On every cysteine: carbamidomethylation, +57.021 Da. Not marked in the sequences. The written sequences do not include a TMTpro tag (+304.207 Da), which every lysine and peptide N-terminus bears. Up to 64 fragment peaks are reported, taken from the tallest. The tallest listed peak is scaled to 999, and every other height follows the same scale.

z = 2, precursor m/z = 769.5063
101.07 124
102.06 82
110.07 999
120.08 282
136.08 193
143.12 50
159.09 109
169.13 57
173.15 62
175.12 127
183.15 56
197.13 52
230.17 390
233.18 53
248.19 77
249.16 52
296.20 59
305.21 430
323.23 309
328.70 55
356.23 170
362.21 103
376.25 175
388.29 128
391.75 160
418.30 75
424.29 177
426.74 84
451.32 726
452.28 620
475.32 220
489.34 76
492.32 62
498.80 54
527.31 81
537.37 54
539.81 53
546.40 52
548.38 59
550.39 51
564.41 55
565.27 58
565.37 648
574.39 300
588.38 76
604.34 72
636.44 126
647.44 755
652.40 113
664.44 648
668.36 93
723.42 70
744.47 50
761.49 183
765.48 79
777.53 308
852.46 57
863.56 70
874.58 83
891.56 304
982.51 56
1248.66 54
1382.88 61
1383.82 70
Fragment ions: 451.32 [y1 +K], 550.39 [y2 +V], 647.44 [y3 +P], 761.49 [y4 +N], 874.58 [y5 +L], 452.28 [b1 +F], 565.37 [b2 +L], 664.44 [b3 +V], 777.53 [b4 +L], 891.56 [b5 +N], 424.29 [a1], 537.37 [a2], 636.44 [a3], 169.13 [internal-PV-CO], 197.13 [internal-PV], 120.08 [F immonium], 305.21 [cleaved tag]
Rank 1: FLVLNPVK, 99%
Mods: only the fixed ones | Formula: C62[13C]14H126N12[15N]4O16 | Precursor mass error: +6.0 ppm | Intensity explained: 49% | From protein: MAP/microtubule affinity-regulating kinase 3 (Mark3, Q03141)

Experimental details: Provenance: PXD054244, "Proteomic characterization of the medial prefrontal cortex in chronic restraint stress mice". Source species: Mus musculus. Sample details: material: medial prefrontal cortex. Proteins were subjected to digestion with trypsin. Instrument: Orbitrap Fusion Lumos.